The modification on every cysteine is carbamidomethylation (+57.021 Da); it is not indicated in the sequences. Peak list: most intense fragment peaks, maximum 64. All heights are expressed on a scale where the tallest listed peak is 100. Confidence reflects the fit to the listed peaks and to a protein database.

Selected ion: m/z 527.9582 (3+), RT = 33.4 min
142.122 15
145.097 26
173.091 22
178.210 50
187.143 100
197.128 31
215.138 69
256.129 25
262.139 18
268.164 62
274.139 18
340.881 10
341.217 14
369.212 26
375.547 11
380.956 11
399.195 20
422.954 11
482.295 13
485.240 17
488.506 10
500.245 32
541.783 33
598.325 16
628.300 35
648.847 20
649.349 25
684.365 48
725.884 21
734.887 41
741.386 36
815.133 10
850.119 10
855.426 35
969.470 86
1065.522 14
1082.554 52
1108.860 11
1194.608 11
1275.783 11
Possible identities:
* ITATLLNNLQTHDK: 0.99
PTMs: none
Chemical formula: C68H116N20O23
Precursor error: +0.3 ppm
Explained intensity: 85%
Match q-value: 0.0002
Species: Mycolicibacterium smegmatis
Measured neutral mass: 1580.853 Da
Peak assignments: 145.10 = int TA-CO | 173.09 = int TA | 187.14 = a2 | 197.13 = b2-H2O | 215.14 = b2 | 256.13 = int TAT-H2O | 262.14 = y2 | 268.16 = b3-H2O | 274.14 = int TAT | 341.22 = int LLN | 369.21 = b4-H2O | 399.20 = y3 | 482.30 = b5-H2O | 485.24 = y8++ | 500.25 = y4 | 541.78 = y9++ | 598.33 = y10++ | 628.30 = y5 | 648.85 = y11++ | 649.35 = y11++ iso1 | 684.37 = y12++ | 725.88 = y13-H2O++ | 734.89 = y13++ | 741.39 = y6 | 855.43 = y7 | 969.47 = y8 | 1065.52 = y9-NH3 | 1082.55 = y9

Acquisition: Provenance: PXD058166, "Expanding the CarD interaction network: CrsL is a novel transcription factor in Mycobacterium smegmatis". The biological source of the sample is Mycolicibacterium smegmatis. Sample conditions: material: cells; genotype: wild type (untagged); time: stationary phase (24 h); medium: Middlebrook 7H9 with 0.2% glycerol and 0.05% Tween 80; extract: anti-FLAG immunoprecipitation eluate. Proteolytic enzyme: trypsin. Instrument = Orbitrap Fusion Lumos; fragmentation = HCD.